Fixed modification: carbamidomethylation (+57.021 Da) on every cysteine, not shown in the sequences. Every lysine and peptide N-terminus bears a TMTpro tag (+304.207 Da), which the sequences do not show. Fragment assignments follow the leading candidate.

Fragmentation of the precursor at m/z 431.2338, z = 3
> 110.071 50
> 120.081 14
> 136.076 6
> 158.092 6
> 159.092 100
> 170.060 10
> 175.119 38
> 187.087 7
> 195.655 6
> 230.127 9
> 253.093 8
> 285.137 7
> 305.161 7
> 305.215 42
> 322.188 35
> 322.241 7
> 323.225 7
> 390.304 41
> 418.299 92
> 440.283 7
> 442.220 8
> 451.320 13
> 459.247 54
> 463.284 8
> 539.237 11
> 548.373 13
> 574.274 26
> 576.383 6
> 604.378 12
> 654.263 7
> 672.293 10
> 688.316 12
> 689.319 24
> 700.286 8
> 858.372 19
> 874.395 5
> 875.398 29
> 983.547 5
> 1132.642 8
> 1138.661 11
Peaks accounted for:
- 175.12: y1
- 322.19: y2
- 459.25: y3
- 230.13: y3^2+
- 574.27: y4
- 688.32: y5
- 874.40: y6
- 418.30: b1
- 604.38: b2
- 158.09: y1-17
- 305.16: y2-17
- 442.22: y3-17
- 390.30: a1
- 576.38: a2
- 253.09: internal DH
- 285.14: internal HF
- 110.07: immonium H
- 120.08: immonium F
- 159.09: immonium W
- 305.22: whole tag
Peptide call: IWNDHFR
How sure: almost certain, 99%
Chemical formula: C54[13C]7H87N15[15N]2O14; Error: +0.1 ppm; Share of listed intensity explained: 73%; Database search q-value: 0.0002; Species: Rattus norvegicus; Neutral mass: 1290.680 Da; Residues whose order the peaks leave open: none

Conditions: Biological source: Rattus norvegicus. Digested with trypsin. MS/MS acquired on Q Exactive HF.